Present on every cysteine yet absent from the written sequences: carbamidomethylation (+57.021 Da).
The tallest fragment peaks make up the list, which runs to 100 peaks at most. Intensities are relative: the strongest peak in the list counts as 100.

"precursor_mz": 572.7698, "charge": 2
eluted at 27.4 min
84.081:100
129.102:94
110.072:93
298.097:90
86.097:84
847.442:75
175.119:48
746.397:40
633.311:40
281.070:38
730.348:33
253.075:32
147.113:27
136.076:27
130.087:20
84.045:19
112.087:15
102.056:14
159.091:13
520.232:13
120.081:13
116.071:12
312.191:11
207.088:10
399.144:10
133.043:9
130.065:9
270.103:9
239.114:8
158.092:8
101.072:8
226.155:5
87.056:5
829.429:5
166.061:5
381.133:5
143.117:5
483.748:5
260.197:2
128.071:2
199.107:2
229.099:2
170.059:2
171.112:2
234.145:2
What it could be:
1) CHTILNCAR - very strong
Mods: only the fixed ones | Error: -2.3 ppm | Matched intensity: 52% | Cleavages seen: 5 of 8 | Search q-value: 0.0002 | Stretches of unproven order: C1-H2, N6-A8
What each peak is:
175.119 → y1 +R
520.232 → y4 +NCA
633.311 → y5 +L
746.397 → y6 +I
847.442 → y7 +T
298.097 → b2 +CH
399.144 → b3 +T
158.092 → y1-NH3
829.429 → y7-H2O
483.748 → y8-H2O^2
381.133 → b3-H2O
133.043 → a1
270.103 → a2
239.114 → int(HT)
86.097 → Imm-L/I
87.056 → Imm-N
110.072 → Imm-H
112.087 → Imm-R-NH3

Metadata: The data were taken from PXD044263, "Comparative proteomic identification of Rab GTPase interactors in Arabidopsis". Species: Arabidopsis thaliana. The study sought candidate interactors of post-Golgi Rab GTPases in Arabidopsis roots. GFP-tagged RAB-A5c, RAB-A2a and RAB-G3f were pulled down with anti-GFP beads from crosslinked microsomes, with untagged wild-type Col-0 plants as control, about three replicates per line. Interactor lists were ranked by comparing the proteomes. Experimental condition: strain: Col-0; material: roots; treatment: naphthyl acetic acid; dose: 5 µM; time: 3 days after treatment (17 days growth); medium: 0.3x Murashige and Skoog, 1% sucrose, liquid; extract: anti-GFP co-immunoprecipitation of crosslinked microsomes. The digestion used trypsin. Instrument = Q Exactive.